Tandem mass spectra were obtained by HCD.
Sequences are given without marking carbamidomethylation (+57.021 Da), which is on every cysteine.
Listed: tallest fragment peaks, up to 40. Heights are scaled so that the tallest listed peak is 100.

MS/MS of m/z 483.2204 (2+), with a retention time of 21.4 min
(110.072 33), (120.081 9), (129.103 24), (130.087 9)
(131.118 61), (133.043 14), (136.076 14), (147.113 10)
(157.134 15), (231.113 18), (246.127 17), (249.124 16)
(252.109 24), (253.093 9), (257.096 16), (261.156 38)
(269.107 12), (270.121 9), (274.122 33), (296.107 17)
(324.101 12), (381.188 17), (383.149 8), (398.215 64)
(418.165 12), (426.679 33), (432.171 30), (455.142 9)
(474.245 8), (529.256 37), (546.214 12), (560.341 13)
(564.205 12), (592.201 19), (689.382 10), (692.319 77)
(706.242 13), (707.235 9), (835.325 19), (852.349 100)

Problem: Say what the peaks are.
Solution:
147.113 y1 +K
261.156 y2 +N
398.215 y3 +H
529.256 y4 +M
692.319 y5 +Y
852.349 y6 +C
426.679 y6^2
274.122 b2 +IC
129.103 y1-18
130.087 y1-17
381.188 y3-17
835.325 y6-17
418.165 y6-17^2
246.127 a2
252.109 HN internal
269.107 MH internal
296.107 CY-28 internal
324.101 CY internal
383.149 MHN internal
432.171 YMH internal
455.142 CYM internal
546.214 YMHN internal
592.201 CYMH internal
110.072 immonium H
133.043 immonium C(cam)
136.076 immonium Y

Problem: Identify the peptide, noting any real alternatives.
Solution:
#1 ICYMHNK, probability 0.99

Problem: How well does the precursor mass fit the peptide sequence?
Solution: The calculated value is m/z 483.2202, and the resulting error is +0.4 ppm.